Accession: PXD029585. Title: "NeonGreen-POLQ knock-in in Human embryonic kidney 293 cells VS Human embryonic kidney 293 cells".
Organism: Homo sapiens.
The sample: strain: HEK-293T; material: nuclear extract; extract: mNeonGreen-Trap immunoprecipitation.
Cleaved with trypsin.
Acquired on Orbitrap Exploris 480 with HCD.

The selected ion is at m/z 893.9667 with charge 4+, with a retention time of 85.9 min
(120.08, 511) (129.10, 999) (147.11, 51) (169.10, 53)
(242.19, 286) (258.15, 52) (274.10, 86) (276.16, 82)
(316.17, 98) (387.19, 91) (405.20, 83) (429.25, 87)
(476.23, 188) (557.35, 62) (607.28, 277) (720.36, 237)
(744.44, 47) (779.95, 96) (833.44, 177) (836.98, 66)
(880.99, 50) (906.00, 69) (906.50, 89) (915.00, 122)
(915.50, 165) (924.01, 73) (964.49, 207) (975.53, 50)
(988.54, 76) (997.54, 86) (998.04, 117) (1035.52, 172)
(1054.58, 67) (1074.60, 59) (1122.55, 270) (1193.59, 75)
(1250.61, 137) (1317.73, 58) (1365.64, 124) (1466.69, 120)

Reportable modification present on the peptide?
No, there is none to report.

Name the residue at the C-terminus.
K (lysine).

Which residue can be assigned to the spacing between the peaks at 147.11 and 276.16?
The peaks are 129.05 apart, matching glutamate (E) with residue mass 129.04.

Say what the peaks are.
y1 = 147.11, y2 = 276.16, y3 = 405.20, y4 = 476.23, y5 = 607.28, y6 = 720.36, y7 = 833.44, y8 = 964.49, y9 = 1035.52, y10 = 1122.55, y11 = 1193.59, y12 = 1250.61, y13 = 1365.64, y14 = 1466.69, b2 = 242.19, b5 = 557.35, b14²⁺ = 744.44, b15²⁺ = 779.95, b16²⁺ = 836.98, b18²⁺ = 924.01, b19²⁺ = 997.54, y1-H2O = 129.10, y2-H2O = 258.15, y3-H2O = 387.19, b18-H2O²⁺ = 915.00, b18-NH3²⁺ = 915.50, b19-H2O²⁺ = 988.54, int. PA = 169.10, int. TDG = 274.10, int. PAF = 316.17, int. PAFI = 429.25, immonium F = 120.08, b19²⁺ 13C = 998.04

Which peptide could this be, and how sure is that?
LKPAFIKPYGTVTAANSSFLTDGASAMLIMAEEK (confident, 99%)

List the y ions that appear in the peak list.
y1, y2, y3, y4, y5, y6, y7, y8, y9, y10, y11, y12, y13 and y14.